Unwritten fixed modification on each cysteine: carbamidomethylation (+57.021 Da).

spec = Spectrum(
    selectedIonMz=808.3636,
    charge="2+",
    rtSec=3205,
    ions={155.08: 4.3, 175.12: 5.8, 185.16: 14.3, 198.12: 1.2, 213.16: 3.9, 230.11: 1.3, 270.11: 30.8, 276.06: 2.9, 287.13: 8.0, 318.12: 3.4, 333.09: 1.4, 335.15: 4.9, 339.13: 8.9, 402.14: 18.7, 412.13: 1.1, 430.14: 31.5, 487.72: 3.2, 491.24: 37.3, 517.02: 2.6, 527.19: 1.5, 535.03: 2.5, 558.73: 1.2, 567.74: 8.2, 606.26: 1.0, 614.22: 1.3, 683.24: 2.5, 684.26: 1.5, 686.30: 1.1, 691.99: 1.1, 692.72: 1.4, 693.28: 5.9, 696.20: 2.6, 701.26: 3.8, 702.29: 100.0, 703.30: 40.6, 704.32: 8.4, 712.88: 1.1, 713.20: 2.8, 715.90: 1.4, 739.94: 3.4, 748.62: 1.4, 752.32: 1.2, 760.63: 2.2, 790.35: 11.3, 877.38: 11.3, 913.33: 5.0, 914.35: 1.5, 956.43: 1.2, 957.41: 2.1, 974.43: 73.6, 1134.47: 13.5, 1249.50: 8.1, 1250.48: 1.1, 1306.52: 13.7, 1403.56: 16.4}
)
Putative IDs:
1) IVPGDCPSSPDGVCR (99%)
Calculated monoisotopic mass: 1614.7130 Da
Precursor mass error: -0.2 ppm
Explained intensity: 77%
Bonds covered: 11 of 14
Residues the ladder does not order: I1-V2, S9-P10, G12-V13
What each peak is:
155.08  internal PG
175.12  y1
185.16  a2
213.16  b2
270.11  internal PGD
276.06  internal DC
318.12  y2-NH3
333.09  internal GDC
335.15  y2
430.14  internal PGDC
487.72  y9^2+
491.24  y4
527.19  internal PGDCP
558.73  y10-H2O^2+
567.74  y10^2+
606.26  y5
614.22  internal PGDCPS
686.30  y6-NH3
693.28  y13-H2O^2+
702.29  y13^2+
790.35  y7
877.38  y8
956.43  y9-H2O
957.41  y9-NH3
974.43  y9
1134.47  y10
1249.50  y11
1306.52  y12
1403.56  y13

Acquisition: Experimental condition: organism: marine phytoplankton community (marine metagenome); material: seawater particulate biomass on GFF filter; setting: coastal Antarctic surface ocean, shipboard incubation; treatment: unamended control. The digest was prepared with trypsin. Analysis was carried out on Orbitrap Fusion.